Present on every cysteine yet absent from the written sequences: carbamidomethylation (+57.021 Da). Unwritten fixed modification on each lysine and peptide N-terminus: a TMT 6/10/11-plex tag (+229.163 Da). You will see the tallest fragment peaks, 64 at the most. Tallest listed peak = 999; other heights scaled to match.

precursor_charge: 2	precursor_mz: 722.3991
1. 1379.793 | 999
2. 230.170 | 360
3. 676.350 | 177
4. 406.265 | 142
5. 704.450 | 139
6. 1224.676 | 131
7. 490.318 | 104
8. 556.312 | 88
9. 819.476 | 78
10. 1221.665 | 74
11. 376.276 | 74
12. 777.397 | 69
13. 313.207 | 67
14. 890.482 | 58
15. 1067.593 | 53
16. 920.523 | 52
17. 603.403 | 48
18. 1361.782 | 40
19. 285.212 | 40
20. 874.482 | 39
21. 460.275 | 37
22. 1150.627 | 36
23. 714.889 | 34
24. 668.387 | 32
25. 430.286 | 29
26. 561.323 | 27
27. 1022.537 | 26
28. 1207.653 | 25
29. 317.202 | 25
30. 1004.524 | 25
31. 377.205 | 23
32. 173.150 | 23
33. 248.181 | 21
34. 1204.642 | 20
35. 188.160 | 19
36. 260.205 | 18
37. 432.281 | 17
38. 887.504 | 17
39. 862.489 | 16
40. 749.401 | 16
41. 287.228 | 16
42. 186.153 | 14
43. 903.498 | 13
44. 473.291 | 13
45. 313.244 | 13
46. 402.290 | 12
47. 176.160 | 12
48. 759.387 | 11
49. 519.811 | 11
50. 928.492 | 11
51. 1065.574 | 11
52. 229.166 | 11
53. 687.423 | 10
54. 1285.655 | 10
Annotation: 376.276 is y1 +K, 490.318 is y2 +N, 603.403 is y3 +I, 704.450 is y4 +T, 819.476 is y5 +D, 920.523 is y6 +T, 1067.593 is y7 +F, 377.205 is b1 +M[Oxidation], 473.291 is y2-NH3, 687.423 is y4-NH3, 903.498 is y6-NH3, 460.275 is b2-CH4SO, 561.323 is b3-CH4SO, 676.350 is b4-CH4SO, 777.397 is b5-CH4SO, 890.482 is b6-CH4SO, 1004.524 is b7-CH4SO, 230.170 is whole tag
Assignment: M[Oxidation]FTDTINK - 0.99
Modified residues: oxidation on M1
Molecular formula: C58[13C]8H108N12[15N]2O19S
Calculated mass: 1442.7845 Da
Error: -0.6 ppm
Share of listed intensity explained: 39%
Bonds covered: 7 of 7
Neutral mass: 1442.784 Da

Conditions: The protease here was trypsin. Tandem mass spectra were obtained on Orbitrap Fusion Lumos.